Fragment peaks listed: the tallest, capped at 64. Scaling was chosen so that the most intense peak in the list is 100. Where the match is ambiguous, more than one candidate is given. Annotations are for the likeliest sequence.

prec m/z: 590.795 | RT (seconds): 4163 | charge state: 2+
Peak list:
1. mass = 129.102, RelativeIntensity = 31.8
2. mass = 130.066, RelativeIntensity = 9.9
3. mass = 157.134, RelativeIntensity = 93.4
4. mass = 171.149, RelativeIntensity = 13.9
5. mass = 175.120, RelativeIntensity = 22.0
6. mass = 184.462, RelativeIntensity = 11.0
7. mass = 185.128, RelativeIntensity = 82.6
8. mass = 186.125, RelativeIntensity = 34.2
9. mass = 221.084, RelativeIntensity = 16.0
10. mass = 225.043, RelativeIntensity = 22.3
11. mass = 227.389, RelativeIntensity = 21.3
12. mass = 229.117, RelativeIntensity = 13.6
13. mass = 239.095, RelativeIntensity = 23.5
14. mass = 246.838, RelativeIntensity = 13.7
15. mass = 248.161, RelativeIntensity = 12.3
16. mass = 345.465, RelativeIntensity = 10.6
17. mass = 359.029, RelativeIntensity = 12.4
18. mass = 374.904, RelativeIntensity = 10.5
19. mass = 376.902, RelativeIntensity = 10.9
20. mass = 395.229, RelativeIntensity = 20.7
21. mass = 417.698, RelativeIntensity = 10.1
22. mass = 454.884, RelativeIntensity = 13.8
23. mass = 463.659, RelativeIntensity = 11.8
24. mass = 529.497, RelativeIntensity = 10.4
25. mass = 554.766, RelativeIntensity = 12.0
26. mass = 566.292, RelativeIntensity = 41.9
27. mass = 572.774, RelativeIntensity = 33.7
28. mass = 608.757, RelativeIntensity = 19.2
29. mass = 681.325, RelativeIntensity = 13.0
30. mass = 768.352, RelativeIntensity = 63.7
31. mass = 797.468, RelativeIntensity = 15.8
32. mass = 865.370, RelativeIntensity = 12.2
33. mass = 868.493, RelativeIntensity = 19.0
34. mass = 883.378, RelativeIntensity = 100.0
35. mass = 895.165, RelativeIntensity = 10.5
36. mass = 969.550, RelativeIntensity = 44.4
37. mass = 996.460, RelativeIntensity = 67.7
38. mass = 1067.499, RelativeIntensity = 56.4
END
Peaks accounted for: 248.16 y2 | 395.23 y3 | 566.29 y5 | 681.33 y6 | 768.35 y7 | 883.38 y8 | 996.46 y9 | 1067.50 y10 | 185.13 b2 | 129.10 y1-H2O | 865.37 y8-H2O | 157.13 a2 | 229.12 internal LD
Match: IALDSDGNFTK, probability 0.99
PTMs: none
Formula: C51H81N13O19
Calculated mass: 1179.5772 Da
Matched intensity: 58%
Bond coverage: 8 of 10
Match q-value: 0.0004
Species: Streptococcus pneumoniae
Stretches of unproven order: G7-N8, T10-K11

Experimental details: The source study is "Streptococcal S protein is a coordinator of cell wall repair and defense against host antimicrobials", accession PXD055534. The sample comes from Streptococcus pneumoniae D39. Experimental condition: strain: D39; material: cell lysate; medium: C+Y medium; time: exponential phase (OD600 0.2); extract: GFP-Trap pull-down. Protein cleavage by trypsin. The spectra were recorded on Orbitrap Exploris 480.